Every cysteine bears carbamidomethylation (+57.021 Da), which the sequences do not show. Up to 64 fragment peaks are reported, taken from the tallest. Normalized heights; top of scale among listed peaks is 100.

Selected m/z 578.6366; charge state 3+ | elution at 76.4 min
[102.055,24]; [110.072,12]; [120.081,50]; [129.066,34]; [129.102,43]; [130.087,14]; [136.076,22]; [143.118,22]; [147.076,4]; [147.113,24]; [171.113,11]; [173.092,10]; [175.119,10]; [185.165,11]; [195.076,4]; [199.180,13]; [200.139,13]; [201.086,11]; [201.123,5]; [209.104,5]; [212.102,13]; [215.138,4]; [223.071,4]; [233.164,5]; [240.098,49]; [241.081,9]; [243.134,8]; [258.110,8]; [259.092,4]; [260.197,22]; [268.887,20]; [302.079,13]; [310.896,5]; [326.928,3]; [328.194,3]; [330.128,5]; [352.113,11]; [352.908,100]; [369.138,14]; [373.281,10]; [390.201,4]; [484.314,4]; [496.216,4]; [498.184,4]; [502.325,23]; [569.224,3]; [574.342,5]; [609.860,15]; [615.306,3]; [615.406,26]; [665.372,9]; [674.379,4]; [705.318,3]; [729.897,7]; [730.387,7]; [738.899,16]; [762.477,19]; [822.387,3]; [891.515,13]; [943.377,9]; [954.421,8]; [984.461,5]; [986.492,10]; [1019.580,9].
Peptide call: EQEEAKQEFIEILK (prob. 99%)
PTMs: none
Elemental formula: C77H124N18O27
Calculated monoisotopic mass: 1732.8883 Da
Explained intensity: 58%
Observed mass: 1732.888 Da
Order taken from the database: E1-Q2
Assigned peaks:
* 147.113 = y(1)
* 260.197 = y(2)
* 373.281 = y(3)
* 502.325 = y(4)
* 615.406 = y(5)
* 762.477 = y(6)
* 891.515 = y(7)
* 1019.580 = y(8)
* 574.342 = y(9)²⁺
* 609.860 = y(10)²⁺
* 674.379 = y(11)²⁺
* 738.899 = y(12)²⁺
* 258.110 = b(2)
* 129.102 = y(1)-H2O
* 130.087 = y(1)-NH3
* 484.314 = y(4)-H2O
* 665.372 = y(11)-H2O²⁺
* 729.897 = y(12)-H2O²⁺
* 730.387 = y(12)-NH3²⁺
* 240.098 = b(2)-H2O
* 241.081 = b(2)-NH3
* 369.138 = b(3)-H2O
* 498.184 = b(4)-H2O
* 569.224 = b(5)-H2O
* 954.421 = b(8)-H2O
* 102.055 = a(1)
* 173.092 = int EA-CO
* 200.139 = int AK
* 201.086 = int EA
* 215.138 = int IE-CO
* 243.134 = int IE
* 259.092 = int EE
* 330.128 = int EEA
* 390.201 = int EFI
* 120.081 = Imm-F

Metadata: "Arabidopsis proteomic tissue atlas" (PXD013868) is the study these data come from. The sample was obtained from Arabidopsis thaliana. The sample: strain: Columbia-0; genotype: wild type. The protease used was trypsin. The peptide ions were fragmented by HCD; the mass spectrometer was Q Exactive HF.